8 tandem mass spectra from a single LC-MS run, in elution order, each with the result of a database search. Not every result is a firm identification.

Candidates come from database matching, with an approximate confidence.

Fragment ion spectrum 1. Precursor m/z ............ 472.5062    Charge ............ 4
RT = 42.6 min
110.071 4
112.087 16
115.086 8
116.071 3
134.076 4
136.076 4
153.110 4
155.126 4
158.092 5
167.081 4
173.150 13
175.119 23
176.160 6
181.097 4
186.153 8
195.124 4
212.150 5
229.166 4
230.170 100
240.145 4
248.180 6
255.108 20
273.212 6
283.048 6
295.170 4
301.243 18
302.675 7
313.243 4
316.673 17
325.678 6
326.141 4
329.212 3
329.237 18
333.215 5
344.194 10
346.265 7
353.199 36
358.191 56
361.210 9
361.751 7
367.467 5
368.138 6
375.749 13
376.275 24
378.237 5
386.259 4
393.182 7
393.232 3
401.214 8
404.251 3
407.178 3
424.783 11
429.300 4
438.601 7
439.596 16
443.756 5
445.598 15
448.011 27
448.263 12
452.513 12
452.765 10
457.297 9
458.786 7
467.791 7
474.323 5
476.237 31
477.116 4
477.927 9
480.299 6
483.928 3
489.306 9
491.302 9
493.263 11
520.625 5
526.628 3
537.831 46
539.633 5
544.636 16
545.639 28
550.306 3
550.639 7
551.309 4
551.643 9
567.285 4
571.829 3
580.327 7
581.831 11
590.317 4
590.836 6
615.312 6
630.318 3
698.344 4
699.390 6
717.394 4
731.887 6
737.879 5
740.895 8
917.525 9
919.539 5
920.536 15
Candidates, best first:
1. [TMT6plex]-MDRT[Phospho]PEK[TMT6plex]DK[TMT6plex], 0.99
Theoretical neutral mass: 1885.9941 Da
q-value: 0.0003
Organism: Homo sapiens
Stretches of unproven order: none
Explained peaks: imm(R-NH3) = 112.087, intact tag = 230.170, b3 2+ = 316.673, a1 = 333.215, b4-H3PO4 2+ = 358.191, b1 = 361.210, y1 = 376.275, b4 2+ = 407.178, y3 2+ = 424.783, prec-H3PO4 4+ = 448.011, prec-H3PO4 4+ isotope = 448.263, b2 = 476.237, y4-H2O 2+ = 480.299, y4 2+ = 489.306, y2 = 491.302, y5 2+ = 537.831, b3-NH3 = 615.312, internal PEK[TMT6plex]D = 699.390

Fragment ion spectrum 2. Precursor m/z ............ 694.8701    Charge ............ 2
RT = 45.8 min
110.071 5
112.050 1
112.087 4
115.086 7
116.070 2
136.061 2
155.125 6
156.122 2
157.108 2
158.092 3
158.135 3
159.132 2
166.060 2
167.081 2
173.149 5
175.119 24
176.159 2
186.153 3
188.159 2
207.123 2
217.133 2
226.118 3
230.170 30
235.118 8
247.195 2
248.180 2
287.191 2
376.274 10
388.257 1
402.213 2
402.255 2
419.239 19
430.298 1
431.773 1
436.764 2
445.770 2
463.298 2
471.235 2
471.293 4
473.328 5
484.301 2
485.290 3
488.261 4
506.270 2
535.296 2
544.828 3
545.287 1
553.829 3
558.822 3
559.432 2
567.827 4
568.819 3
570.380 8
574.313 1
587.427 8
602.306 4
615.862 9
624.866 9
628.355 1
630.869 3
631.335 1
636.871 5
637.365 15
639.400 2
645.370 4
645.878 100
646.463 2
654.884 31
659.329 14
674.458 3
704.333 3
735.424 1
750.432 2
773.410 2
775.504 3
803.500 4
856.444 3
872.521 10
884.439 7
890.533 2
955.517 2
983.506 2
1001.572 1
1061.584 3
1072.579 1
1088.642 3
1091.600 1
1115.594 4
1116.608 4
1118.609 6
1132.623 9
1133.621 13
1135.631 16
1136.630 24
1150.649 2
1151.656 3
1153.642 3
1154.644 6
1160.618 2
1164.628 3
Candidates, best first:
1. [TMT6plex]-K[TMT6plex]SES[Phospho]PFR, 0.99
Theoretical neutral mass: 1387.7267 Da
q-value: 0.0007
Organism: Homo sapiens
Stretches of unproven order: P5-F6
Explained peaks: imm(R-NH3) = 112.087, y1-H2O = 157.108, y1-NH3 = 158.092, y1 = 175.119, intact tag = 230.170, y3-NH3 = 402.213, y3 = 419.239, b4-H3PO4 2+ = 436.764, b5-H3PO4 2+ = 485.290, y4-H3PO4 = 488.261, b6-H3PO4 2+ = 558.822, a1 = 559.432, b1 = 587.427, prec-H3PO4 2+ = 645.878, a2 = 646.463, b2 = 674.458, y6-H3PO4 = 704.333, a3 = 775.504, b3 = 803.500, b4-H3PO4 = 872.521

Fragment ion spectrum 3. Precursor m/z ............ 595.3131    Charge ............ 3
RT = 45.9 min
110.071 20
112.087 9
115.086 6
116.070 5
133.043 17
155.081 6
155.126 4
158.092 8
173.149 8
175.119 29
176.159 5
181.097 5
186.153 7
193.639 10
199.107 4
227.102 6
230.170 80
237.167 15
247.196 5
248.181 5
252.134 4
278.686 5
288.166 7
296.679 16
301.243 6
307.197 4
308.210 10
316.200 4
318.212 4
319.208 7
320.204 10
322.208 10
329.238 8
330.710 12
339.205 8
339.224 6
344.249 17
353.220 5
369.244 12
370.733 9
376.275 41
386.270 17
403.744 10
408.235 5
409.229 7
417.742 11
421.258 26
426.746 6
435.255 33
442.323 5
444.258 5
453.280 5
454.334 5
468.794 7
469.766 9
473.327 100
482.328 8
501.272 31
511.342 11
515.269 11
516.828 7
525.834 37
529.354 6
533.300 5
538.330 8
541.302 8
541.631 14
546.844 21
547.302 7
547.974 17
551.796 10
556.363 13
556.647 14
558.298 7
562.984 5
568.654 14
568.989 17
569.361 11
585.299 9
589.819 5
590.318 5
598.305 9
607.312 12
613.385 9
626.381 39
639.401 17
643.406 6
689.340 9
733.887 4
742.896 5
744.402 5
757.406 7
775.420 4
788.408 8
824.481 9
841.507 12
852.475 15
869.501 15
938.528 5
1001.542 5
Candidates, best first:
1. [TMT6plex]-RISGPEC[Carbamidomethyl]TT[Phospho]PK[TMT6plex], 0.98
Theoretical neutral mass: 1782.9105 Da
Organism: Homo sapiens
Stretches of unproven order: I2-G4, T8-T9
Explained peaks: imm(R-NH3) = 112.087, imm(C(cam)) = 133.043, b1 2+ = 193.639, intact tag = 230.170, y2 2+ = 237.167, y3-H3PO4 2+ = 278.686, b4 2+ = 322.208, b5 2+ = 370.733, y1 = 376.275, b1 = 386.270, y5-H3PO4 2+ = 409.229, b6-NH3 2+ = 426.746, b6 2+ = 435.255, y2 = 473.327, b2-NH3 = 482.328, b7 2+ = 515.269, y3-H3PO4 = 556.363, b3-NH3 = 569.361, b9-H3PO4 2+ = 607.312, b4-NH3 = 626.381, b4 = 643.406, a6 = 841.507, b6-NH3 = 852.475, b6 = 869.501

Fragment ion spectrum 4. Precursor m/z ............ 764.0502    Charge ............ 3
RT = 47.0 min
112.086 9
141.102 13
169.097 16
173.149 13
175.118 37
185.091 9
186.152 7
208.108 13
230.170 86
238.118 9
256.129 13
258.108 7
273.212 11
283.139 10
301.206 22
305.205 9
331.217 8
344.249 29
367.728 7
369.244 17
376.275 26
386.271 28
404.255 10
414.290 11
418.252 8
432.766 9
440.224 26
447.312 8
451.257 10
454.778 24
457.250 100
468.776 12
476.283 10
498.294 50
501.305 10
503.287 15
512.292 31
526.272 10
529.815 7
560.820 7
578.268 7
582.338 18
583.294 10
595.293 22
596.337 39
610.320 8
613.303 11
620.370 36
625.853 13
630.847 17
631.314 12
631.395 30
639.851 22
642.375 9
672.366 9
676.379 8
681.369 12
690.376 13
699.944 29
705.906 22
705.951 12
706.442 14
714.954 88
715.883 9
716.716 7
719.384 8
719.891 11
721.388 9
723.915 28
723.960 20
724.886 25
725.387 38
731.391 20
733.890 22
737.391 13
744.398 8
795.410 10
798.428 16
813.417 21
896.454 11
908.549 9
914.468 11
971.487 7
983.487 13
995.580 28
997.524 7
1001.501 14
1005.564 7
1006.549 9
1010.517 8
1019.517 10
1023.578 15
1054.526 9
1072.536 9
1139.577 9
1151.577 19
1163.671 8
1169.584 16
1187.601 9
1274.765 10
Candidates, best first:
1. [TMT6plex]-RPPGPTTSPASTS[Phospho]LSSPGQR, 0.75
2. [TMT6plex]-RPPGPTTSPASTSLSS[Phospho]PGQR, 0.20
Organism: Homo sapiens
Explained peaks (first sequence): imm(R-NH3) = 112.086, y1 = 175.118, intact tag = 230.170, internal GPT-H2O = 238.118, internal GPT = 256.129, internal PGQ = 283.139, b5 2+ = 367.728, b1 = 386.271, b6 2+ = 418.252, y4-NH3 = 440.224, y4 = 457.250, b7 2+ = 468.776, b8-H2O 2+ = 503.287, b8 2+ = 512.292, y5-H2O = 526.272, b9 2+ = 560.820, b10 2+ = 596.337, y6-H2O = 613.303, b4-NH3 = 620.370, b11-H2O 2+ = 630.847, y6 = 631.314, b11 2+ = 639.851, b12-H2O 2+ = 681.369, b12 2+ = 690.376, b13-H3PO4 2+ = 724.886, b13-H3PO4 2+ isotope = 725.387, prec-H3PO4 3+ = 731.391, y7 = 744.398, y8-H3PO4 = 813.417, y9-H3PO4 = 914.468, a8 = 995.580, y10-H3PO4 = 1001.501, b8-H2O = 1005.564, b8-NH3 = 1006.549, b8 = 1023.578, y11-H3PO4 = 1072.536, y12-H3PO4 = 1169.584

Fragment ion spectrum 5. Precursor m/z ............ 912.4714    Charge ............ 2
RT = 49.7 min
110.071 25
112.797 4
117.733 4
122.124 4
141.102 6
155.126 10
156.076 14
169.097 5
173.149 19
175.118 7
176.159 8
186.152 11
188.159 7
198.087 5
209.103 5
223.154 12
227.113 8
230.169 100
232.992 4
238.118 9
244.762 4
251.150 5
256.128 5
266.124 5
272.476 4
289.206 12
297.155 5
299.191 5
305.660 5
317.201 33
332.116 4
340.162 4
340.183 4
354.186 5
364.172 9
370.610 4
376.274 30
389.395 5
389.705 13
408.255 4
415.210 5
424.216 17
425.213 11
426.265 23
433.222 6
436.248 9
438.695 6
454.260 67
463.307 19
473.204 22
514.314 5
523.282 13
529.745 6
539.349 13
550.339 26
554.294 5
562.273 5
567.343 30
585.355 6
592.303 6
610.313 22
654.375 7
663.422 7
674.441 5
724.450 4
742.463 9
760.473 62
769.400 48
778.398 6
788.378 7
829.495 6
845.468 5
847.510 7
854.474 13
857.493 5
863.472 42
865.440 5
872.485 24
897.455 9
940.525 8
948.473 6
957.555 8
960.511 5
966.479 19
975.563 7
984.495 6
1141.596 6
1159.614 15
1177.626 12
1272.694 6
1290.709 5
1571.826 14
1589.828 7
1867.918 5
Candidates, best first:
1. [TMT6plex]-SHISDQS[Phospho]PLSSK[TMT6plex], 0.99
Theoretical neutral mass: 1822.9232 Da
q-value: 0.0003
Organism: Homo sapiens
Stretches of unproven order: none
Explained peaks: imm(H) = 110.071, internal HI-CO = 223.154, intact tag = 230.169, internal HI = 251.150, a1 = 289.206, b1 = 317.201, y1 = 376.274, a2 = 426.265, b2-H2O = 436.248, b2 = 454.260, y2 = 463.307, a3 = 539.349, y3 = 550.339, b3 = 567.343, b4 = 654.375, y4 = 663.422, y5-H2O = 742.463, y5 = 760.473, b5 = 769.400, y6-H3PO4 = 829.495, prec-H3PO4 2+ = 863.472, b6 = 897.455, y7-H3PO4 = 957.555, b7-H3PO4 = 966.479, y9-H3PO4 = 1159.614, y10-H3PO4 = 1272.694

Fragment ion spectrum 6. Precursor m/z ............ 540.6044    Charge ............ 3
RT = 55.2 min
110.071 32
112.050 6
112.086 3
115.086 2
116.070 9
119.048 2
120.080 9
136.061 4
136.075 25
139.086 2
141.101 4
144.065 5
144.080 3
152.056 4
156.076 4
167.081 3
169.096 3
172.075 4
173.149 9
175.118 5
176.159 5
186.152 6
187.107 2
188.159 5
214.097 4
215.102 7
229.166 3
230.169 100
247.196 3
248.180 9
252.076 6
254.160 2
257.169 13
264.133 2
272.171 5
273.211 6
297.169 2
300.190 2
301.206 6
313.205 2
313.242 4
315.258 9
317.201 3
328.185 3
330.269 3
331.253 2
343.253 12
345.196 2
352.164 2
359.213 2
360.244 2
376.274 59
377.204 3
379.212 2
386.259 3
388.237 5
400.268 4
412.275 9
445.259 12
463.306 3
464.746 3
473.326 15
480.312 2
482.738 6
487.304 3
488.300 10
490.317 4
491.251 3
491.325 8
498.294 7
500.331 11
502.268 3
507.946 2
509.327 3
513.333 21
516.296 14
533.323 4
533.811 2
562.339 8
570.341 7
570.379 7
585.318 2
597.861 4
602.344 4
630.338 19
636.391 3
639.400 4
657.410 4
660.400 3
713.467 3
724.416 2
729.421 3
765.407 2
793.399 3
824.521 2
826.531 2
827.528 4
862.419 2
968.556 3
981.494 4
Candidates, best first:
1. [TMT6plex]-ASGANYS[Phospho]FHK[TMT6plex], 0.95
Theoretical neutral mass: 1618.7911 Da
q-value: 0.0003
Organism: Homo sapiens
Stretches of unproven order: none
Explained peaks: imm(H) = 110.071, imm(F) = 120.080, imm(Y) = 136.075, intact tag = 230.169, y2 2+ = 257.169, a1 = 273.211, b1 = 301.206, a2 = 360.244, y1 = 376.274, b2 = 388.237, b3 = 445.259, a4 = 488.300, prec-H3PO4 3+ = 507.946, y2 = 513.333, b4 = 516.296, a5 = 602.344, b5 = 630.338, y3 = 660.400, y4-H3PO4 = 729.421, a6 = 765.407, b6 = 793.399, b7-H3PO4 = 862.419

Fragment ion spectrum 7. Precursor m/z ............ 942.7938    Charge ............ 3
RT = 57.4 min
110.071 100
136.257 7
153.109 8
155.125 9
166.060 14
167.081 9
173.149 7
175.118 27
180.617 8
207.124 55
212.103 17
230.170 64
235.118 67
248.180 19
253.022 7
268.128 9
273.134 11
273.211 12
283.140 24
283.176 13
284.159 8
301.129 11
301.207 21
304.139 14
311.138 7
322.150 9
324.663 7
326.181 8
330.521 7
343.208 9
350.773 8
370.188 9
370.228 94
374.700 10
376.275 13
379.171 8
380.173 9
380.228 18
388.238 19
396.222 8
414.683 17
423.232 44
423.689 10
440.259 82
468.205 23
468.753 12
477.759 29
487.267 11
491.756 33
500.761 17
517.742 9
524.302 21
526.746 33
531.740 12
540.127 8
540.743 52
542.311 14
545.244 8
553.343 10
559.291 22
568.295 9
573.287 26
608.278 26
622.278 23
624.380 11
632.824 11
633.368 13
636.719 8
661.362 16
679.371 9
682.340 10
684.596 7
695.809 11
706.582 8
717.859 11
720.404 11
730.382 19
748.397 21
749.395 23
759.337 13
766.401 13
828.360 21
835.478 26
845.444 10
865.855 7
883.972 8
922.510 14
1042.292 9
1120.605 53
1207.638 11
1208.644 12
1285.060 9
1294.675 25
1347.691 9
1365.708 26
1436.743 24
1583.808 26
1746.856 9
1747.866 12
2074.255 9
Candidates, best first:
1. [TMT6plex]-AS[Phospho]PGHSPHYFAASSPTSPNALPPAR, 0.99
Theoretical neutral mass: 2825.3489 Da
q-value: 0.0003
Organism: Homo sapiens
Stretches of unproven order: P3-G4, P7-H8, P15-T16, P18-N19, P23-A24
Explained peaks: imm(H) = 110.071, y1 = 175.118, internal PH-CO = 207.124, internal PN = 212.103, intact tag = 230.170, internal PH = 235.118, internal HY-CO = 273.134, a1 = 273.211, internal PNA = 283.140, internal HY = 301.129, b1 = 301.207, internal HSP-H2O = 304.139, internal YF = 311.138, internal HSP = 322.150, y3-NH3 = 326.181, y3 = 343.208, b2-H3PO4 = 370.228, b6-H3PO4 2+ = 374.700, internal PGHS = 379.171, b5 2+ = 380.173, internal PNAL = 396.222, b6-H2O 2+ = 414.683, y4-NH3 = 423.232, b6 2+ = 423.689, y4 = 440.259, b2 = 468.205, b8-H3PO4 2+ = 491.756, b4-H3PO4 = 524.302, b8-H2O 2+ = 531.740, b8 2+ = 540.743, y5 = 553.343, b9-H3PO4 2+ = 573.287, b4 = 622.278, y6 = 624.380, b5-H3PO4 = 661.362, b11-H3PO4 2+ = 682.340, b10 2+ = 695.809, b12-H3PO4 2+ = 717.859, b6-H3PO4 = 748.397, b5 = 759.337, b6-H2O = 828.360, y8 = 835.478, b7-H3PO4 = 845.444, y9 = 922.510, y11 = 1120.605, y12 = 1207.638, y12 isotope = 1208.644, y13 = 1294.675, y14-H2O = 1347.691, y14 = 1365.708, y15 = 1436.743, y16 = 1583.808

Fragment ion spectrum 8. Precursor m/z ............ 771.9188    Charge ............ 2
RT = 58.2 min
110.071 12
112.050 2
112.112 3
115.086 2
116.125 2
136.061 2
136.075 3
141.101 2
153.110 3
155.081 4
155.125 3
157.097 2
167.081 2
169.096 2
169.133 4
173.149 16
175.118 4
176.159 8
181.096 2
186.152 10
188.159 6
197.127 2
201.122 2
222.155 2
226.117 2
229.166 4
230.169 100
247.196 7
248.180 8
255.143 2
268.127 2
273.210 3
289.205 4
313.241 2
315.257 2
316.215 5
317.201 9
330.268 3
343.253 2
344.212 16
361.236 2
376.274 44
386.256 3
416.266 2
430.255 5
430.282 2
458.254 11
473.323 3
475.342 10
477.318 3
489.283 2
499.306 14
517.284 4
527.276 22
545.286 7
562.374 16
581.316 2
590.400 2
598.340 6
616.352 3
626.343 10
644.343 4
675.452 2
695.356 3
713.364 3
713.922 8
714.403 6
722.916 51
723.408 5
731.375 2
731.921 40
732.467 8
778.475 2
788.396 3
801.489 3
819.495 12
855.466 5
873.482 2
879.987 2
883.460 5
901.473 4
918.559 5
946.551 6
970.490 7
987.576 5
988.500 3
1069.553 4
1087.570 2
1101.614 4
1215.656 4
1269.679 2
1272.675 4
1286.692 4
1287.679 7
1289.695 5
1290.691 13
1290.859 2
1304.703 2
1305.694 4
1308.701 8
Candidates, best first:
1. [TMT6plex]-NNSVS[Phospho]GLSVK[TMT6plex], 0.95
Theoretical neutral mass: 1541.8220 Da
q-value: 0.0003
Organism: Homo sapiens
Stretches of unproven order: V4-G6
Explained peaks: intact tag = 230.169, a1 = 316.215, b1 = 344.212, y1 = 376.274, a2 = 430.255, b2 = 458.254, y2 = 475.342, b3-H2O = 527.276, b3 = 545.286, y3 = 562.374, b4-H2O = 626.343, y4 = 675.452

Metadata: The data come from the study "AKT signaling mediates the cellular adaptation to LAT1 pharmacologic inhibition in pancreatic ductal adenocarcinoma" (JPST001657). The material is from Homo sapiens. The proteins had been digested by trypsin. Acquisition instrument: Q Exactive.